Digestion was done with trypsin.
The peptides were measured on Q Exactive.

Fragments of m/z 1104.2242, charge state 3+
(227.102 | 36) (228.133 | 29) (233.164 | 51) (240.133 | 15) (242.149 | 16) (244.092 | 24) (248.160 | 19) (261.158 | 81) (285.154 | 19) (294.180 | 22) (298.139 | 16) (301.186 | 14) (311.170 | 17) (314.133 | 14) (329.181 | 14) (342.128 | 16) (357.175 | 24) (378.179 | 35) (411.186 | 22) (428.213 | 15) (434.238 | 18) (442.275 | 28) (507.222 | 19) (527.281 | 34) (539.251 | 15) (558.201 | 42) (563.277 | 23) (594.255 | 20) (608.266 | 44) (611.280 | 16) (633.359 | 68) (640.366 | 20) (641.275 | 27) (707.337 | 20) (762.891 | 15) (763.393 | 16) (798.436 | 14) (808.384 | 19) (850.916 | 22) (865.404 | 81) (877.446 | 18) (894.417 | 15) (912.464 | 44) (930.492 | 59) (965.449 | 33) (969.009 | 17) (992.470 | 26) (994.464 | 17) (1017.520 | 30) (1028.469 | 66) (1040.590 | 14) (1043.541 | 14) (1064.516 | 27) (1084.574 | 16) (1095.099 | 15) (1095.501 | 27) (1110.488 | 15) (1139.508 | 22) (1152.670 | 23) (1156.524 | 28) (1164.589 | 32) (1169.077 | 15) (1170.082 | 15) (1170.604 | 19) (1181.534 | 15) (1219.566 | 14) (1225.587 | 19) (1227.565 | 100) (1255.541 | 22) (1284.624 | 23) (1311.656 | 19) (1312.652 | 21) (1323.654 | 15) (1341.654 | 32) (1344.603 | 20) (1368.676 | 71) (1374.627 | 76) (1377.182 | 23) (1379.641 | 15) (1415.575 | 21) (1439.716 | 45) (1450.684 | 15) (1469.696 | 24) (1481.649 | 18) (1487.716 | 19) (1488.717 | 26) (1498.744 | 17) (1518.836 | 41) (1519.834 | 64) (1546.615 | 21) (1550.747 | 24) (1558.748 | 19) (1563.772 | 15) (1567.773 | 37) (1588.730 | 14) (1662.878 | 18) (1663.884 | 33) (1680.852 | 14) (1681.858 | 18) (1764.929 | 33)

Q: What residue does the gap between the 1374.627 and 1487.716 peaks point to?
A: The observed gap, 113.089, agrees with the residue mass of leucine or isoleucine (L/I), 113.084.

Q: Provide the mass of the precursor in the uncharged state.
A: 3309.651 Da, obtained as 3 × (m/z − 1.00728).

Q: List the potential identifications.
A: IFIGNLSQHAGKEEVEALFAQYGTVTEC(+57.02)AK
Estimated confidence: almost certain, 99%

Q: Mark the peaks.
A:
m/z 233.16: a2
m/z 261.16: b2
m/z 285.15: internal IGN
m/z 311.17: internal LSQ-H2O
m/z 329.18: internal LSQ
m/z 378.18: y3
m/z 507.22: y4
m/z 608.27: y5
m/z 707.34: y6
m/z 762.89: b14++
m/z 763.39: b14++ isotope
m/z 808.38: y7
m/z 865.40: y8
m/z 912.46: b17++
m/z 969.01: b18++
m/z 1028.47: y9
m/z 1139.51: y10-NH3
m/z 1156.52: y10
m/z 1227.57: y11
m/z 1374.63: y12
m/z 1469.70: y13-H2O
m/z 1487.72: y13
m/z 1488.72: y13 isotope
m/z 1558.75: y14

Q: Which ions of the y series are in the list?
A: y3, y4, y5, y6, y7, y8, y9, y10, y11, y12, y13 and y14.